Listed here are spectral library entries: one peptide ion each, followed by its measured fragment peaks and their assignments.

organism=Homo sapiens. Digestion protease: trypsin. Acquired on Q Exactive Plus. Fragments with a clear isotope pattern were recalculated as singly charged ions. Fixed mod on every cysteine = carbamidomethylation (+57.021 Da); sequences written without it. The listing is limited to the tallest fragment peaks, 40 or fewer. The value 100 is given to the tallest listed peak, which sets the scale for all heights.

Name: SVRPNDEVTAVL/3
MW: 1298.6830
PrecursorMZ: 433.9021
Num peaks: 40
98.985 34
102.055 23 immonium E
129.102 44
130.087 39
132.102 71 y1
134.993 15
147.113 53
159.113 16 a2
160.043 13
166.966 16
173.129 11
178.053 12
183.113 12
192.999 16
198.938 16
201.124 14
210.026 19
240.134 11
258.145 32
264.039 36
270.145 13
276.156 25
280.129 13
282.145 24
300.152 13
310.139 10
334.684 11
343.208 14 b3
349.052 15
389.240 43
416.122 23
589.355 13
669.331 48 b6
698.372 23
770.379 16 a7
798.374 100 b7
897.442 18 b8
980.479 38 b9-H2O
998.490 18 b9
1041.533 21
Confidence: 0.99